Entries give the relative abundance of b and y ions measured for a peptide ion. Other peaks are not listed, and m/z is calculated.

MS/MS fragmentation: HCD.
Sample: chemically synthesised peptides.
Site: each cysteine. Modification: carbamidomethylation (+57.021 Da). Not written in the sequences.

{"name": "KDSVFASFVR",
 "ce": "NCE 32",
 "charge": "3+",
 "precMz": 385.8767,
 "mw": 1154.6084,
 "mz": [175.119, 211.132, 244.129, 254.648, 274.187, 331.161, 421.256, 430.230, 456.751, 508.288, 514.264, 577.298, 579.325, 648.335, 726.393],
 "intensity": [65, 3, 55, 2, 49, 8, 45, 37, 2, 100, 1, 17, 63, 4, 5],
 "label": ["y1+", "y3++", "b2+", "y4++", "y2+", "b3+", "y3+", "b4+", "y8++", "y4+", "y9++", "b5+", "y5+", "b6+", "y6+"]}

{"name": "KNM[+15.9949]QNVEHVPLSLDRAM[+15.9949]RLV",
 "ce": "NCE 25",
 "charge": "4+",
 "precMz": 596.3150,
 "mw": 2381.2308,
 "mz": [118.086, 316.645, 366.178, 366.179, 381.226, 429.580, 430.700, 462.603, 499.230, 508.289, 538.798, 548.764, 551.303, 584.326, 593.305, 595.340, 632.282, 643.866, 665.026, 693.400, 714.038, 752.053, 761.930, 826.451, 860.393, 997.452],
 "intensity": [1, 1, 1, 1, 2, 5, 1, 1, 42, 7, 2, 43, 1, 1, 1, 1, 2, 100, 1, 10, 1, 13, 7, 3, 5, 1],
 "label": ["y1+", "b5++", "b9+++", "b6++", "y6++", "y11+++", "b7++", "y12+++", "b8++", "y13+++", "y9++", "b9++", "y14+++", "y15+++", "b15+++", "y10++", "b5+", "y11++", "y17+++", "y12++", "y18+++", "y19+++", "y13++", "y14++", "b7+", "b8+"]}

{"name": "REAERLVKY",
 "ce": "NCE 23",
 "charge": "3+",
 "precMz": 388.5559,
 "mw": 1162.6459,
 "mz": [182.081, 286.151, 310.176, 321.670, 339.719, 357.188, 378.212, 409.245, 427.746, 439.758, 486.231, 491.793, 522.329],
 "intensity": [25, 1, 3, 3, 3, 1, 3, 1, 19, 2, 2, 100, 1],
 "label": ["y1+", "b2+", "y2+", "b5++", "y5++", "b3+", "b6++", "y3+", "b7++", "y7++", "b4+", "b8++", "y4+"]}

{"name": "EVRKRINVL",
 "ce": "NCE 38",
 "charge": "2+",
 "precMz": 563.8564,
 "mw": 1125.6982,
 "mz": [132.102, 229.118, 231.170, 335.211, 385.219, 391.753, 448.775, 449.801, 498.309, 499.335, 614.398, 669.415, 742.493],
 "intensity": [9, 4, 6, 10, 5, 4, 24, 4, 21, 100, 8, 3, 25],
 "label": ["y1+", "b2+", "y2+", "b5++", "b3+", "b6++", "b7++", "y7++", "b8++", "y8++", "y5+", "b5+", "y6+"]}

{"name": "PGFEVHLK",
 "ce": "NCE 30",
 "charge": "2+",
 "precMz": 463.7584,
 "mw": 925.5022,
 "mz": [147.113, 155.081, 260.197, 302.150, 334.164, 390.706, 397.256, 415.232, 431.193, 496.324, 530.261, 625.367, 667.320, 772.435, 780.404, 829.457],
 "intensity": [32, 42, 20, 8, 31, 6, 26, 3, 15, 16, 13, 18, 26, 34, 10, 100],
 "label": ["y1+", "b2+", "y2+", "b3+", "b6++", "b7++", "y3+", "y7++", "b4+", "y4+", "b5+", "y5+", "b6+", "y6+", "b7+", "y7+"]}

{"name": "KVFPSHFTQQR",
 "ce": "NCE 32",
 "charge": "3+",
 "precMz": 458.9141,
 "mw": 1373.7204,
 "mz": [175.119, 228.171, 303.178, 340.180, 348.695, 375.239, 408.709, 431.236, 452.225, 472.292, 500.752, 532.284, 559.324, 574.286, 623.820, 679.352, 696.383, 816.411, 903.443, 1000.496],
 "intensity": [17, 3, 5, 5, 5, 4, 53, 16, 25, 5, 96, 71, 23, 64, 7, 100, 6, 33, 33, 35],
 "label": ["y1+", "b2+", "y2+", "y5++", "b6++", "b3+", "y6++", "y3+", "y7++", "b4+", "y8++", "y4+", "b5+", "y9++", "y10++", "y5+", "b6+", "y6+", "y7+", "y8+"]}

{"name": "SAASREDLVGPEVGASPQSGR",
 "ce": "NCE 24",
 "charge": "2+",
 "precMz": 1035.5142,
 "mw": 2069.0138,
 "mz": [175.119, 473.247, 602.289, 717.316, 830.400, 858.443, 929.469, 1084.538, 1141.560, 1212.585, 1240.628, 1353.712, 1468.739],
 "intensity": [11, 11, 13, 100, 11, 18, 20, 9, 30, 22, 10, 57, 9],
 "label": ["y1+", "b5+", "b6+", "b7+", "b8+", "y9+", "b9+", "y11+", "y12+", "b12+", "y13+", "y14+", "y15+"]}

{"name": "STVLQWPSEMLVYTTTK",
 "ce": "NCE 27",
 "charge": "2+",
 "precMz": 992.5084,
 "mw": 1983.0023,
 "mz": [288.155, 349.208, 401.239, 450.256, 529.298, 613.319, 635.323, 712.388, 715.377, 728.363, 848.934, 956.512, 1172.587, 1269.640, 1455.719, 1583.777],
 "intensity": [15, 1, 12, 6, 9, 10, 5, 2, 11, 9, 2, 4, 2, 100, 39, 10],
 "label": ["b3+", "y3+", "b4+", "y4+", "b5+", "y5+", "y11++", "y6+", "b6+", "y12++", "y14++", "y8+", "y10+", "y11+", "y12+", "y13+"]}